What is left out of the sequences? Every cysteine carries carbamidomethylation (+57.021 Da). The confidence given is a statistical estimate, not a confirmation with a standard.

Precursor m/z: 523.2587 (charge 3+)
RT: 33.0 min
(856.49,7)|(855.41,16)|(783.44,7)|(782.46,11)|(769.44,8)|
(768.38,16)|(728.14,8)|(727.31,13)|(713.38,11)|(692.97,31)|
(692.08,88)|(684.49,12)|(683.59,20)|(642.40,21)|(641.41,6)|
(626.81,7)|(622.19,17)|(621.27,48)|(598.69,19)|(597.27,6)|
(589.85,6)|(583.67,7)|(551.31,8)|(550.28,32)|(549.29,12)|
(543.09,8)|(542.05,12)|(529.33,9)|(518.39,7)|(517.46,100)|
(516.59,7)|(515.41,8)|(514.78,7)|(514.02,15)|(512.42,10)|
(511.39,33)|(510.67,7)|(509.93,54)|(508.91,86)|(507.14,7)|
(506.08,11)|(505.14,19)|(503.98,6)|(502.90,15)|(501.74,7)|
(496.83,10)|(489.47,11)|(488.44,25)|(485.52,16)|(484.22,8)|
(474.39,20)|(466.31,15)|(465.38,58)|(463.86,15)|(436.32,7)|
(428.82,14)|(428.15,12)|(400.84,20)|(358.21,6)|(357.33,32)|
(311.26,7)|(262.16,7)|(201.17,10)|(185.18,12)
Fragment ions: b2 = 185.18, y2 = 262.16, y5^2+ = 311.26, b8^2+ = 357.33, b9^2+ = 400.84, y7^2+ = 428.15, y8^2+ = 463.86, b10-18^2+ = 465.38, b10^2+ = 474.39, b6-18 or y9-18^2+ = 511.39, precursor-18^3+ = 517.46, b6 = 529.33, y4 = 550.28, y4 isotope = 551.31, b12^2+ = 589.85, y5 = 621.27, y5 isotope = 622.19, y12^2+ = 626.81, b7 = 642.40, y13^2+ = 692.08, b8 = 713.38, y6 = 768.38, y6 isotope = 769.44, b9-18 = 782.46, b9-18 isotope = 783.44, y7 = 855.41, y7 isotope = 856.49
Leading candidate: IAMAAAIASFACQDK
P(correct): 0.99
Other possibilities: none
Modified residues: only the fixed ones
Calculated mass: 1566.7534 Da
Protein: 3-phosphoshikimate 1-carboxyvinyltransferase (aroA, A0ABT5UR52)
Residues: 385-399
Measured neutral mass: 1566.754 Da
Order taken from the database: I1-A2, D14-K15

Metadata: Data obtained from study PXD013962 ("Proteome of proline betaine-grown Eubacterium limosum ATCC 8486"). Source organism: Eubacterium limosum. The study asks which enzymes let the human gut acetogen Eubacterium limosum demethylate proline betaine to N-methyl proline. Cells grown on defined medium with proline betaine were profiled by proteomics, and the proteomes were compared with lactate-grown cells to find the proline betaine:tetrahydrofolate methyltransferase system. Experimental condition: strain: ATCC 8486; material: cells; medium: defined medium with 50 mM proline betaine; treatment: growth substrate proline betaine. For digestion, trypsin was used. The data come from Orbitrap Fusion. Fragment tolerance: 0.5 m/z.